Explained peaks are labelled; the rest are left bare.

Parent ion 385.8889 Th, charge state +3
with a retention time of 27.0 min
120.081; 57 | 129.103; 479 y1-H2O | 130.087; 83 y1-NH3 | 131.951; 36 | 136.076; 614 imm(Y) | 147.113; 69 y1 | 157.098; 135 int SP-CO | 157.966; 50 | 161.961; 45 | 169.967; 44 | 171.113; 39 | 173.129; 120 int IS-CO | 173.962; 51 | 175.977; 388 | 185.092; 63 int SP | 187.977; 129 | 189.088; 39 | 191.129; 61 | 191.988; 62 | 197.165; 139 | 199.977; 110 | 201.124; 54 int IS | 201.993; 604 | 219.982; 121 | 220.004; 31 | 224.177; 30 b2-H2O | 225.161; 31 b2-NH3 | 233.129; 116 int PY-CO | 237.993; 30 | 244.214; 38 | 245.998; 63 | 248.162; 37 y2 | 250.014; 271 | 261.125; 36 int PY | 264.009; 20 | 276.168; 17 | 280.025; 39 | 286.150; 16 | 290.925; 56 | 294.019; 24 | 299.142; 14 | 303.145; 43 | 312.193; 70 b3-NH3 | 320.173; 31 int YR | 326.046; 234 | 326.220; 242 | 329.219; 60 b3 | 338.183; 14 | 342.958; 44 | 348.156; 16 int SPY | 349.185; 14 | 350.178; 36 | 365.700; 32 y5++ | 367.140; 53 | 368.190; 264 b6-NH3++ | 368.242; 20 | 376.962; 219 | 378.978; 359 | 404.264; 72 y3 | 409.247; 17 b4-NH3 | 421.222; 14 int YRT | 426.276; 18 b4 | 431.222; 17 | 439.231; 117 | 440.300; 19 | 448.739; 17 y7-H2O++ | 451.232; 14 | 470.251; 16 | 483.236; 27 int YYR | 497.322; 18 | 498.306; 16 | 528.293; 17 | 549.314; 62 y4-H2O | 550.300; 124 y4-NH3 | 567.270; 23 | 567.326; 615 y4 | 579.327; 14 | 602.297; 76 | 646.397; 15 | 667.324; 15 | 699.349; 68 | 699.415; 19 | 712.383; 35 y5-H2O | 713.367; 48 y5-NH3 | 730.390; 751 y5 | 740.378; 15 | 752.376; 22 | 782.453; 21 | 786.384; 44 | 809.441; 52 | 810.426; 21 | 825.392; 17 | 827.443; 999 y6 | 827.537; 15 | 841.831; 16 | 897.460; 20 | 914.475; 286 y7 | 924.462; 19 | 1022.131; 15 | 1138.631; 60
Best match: KISPYYRTK
Confidence: 0.99
Modifications: none | Calculated monoisotopic mass: 1154.6448 Da | Explained intensity: 54% | Protein: SAGA-associated factor 29 (SGF29, Q96ES7) | Residues: 50-58 | Protein's organism: Homo sapiens | Residues whose order the peaks leave open: K1-I2

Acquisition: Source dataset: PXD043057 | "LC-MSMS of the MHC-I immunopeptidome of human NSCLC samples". The origin of the sample is Homo sapiens. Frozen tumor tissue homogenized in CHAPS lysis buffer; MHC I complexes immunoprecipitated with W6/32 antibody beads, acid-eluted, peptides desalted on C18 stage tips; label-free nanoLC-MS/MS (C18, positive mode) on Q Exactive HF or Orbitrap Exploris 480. Sample details: material: lung tumor tissue; clinical group: non-small cell lung carcinoma; extract: MHC class I immunoprecipitation (W6/32), eluted peptides. The peptides were analyzed without enzymatic digestion.